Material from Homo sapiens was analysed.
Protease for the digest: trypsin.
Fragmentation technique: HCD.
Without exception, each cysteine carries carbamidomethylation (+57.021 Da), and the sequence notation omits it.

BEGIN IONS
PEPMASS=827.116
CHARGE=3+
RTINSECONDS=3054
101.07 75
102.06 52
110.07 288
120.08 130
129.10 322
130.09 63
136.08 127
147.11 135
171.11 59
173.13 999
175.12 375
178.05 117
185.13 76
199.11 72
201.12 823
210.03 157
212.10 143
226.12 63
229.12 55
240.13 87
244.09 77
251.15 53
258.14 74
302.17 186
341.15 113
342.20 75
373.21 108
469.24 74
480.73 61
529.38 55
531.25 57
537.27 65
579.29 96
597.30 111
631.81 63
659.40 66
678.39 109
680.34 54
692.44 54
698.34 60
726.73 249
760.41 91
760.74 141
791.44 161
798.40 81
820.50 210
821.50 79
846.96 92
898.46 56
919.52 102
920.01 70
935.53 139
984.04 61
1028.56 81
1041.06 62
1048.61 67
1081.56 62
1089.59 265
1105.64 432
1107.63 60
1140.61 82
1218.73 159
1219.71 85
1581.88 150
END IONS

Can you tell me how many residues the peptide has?
21 residues long.

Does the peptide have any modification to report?
None.

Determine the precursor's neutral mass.
Using (m/z − 1.00728) × 3, the mass is 2478.326 Da.

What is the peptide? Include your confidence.
SITPNEKQPEHLGLDQYIIKR (confidence 0.99)

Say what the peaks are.
101.07: Imm-Q | 102.06: Imm-E | 110.07: Imm-H | 136.08: Imm-Y | 171.11: internal LG | 173.13: a2+ | 175.12: y1+ | 199.11: internal TP | 201.12: b2+ | 212.10: internal PN | 226.12: internal QP | 229.12: internal LD | 240.13: internal EK-H2O | 244.09: internal NE | 251.15: internal HL | 258.14: internal EK | 302.17: b3+ | 341.15: internal PNE | 469.24: internal PNEK | 529.38: y4+ | 597.30: internal PNEKQ | 678.39: y11++ | 692.44: y5+ | 726.73: y18+++ | 760.41: y19+++ | 760.74: y19+++ isotope | 791.44: y13++ | 820.50: y6+ | 846.96: y14-NH3++ | 898.46: b8+ | 919.52: y15++ | 935.53: y7+ | 984.04: y16++ | 1041.06: y17++ | 1048.61: y8+ | 1089.59: y18++ | 1105.64: y9+ | 1218.73: y10+ | 1581.88: y13+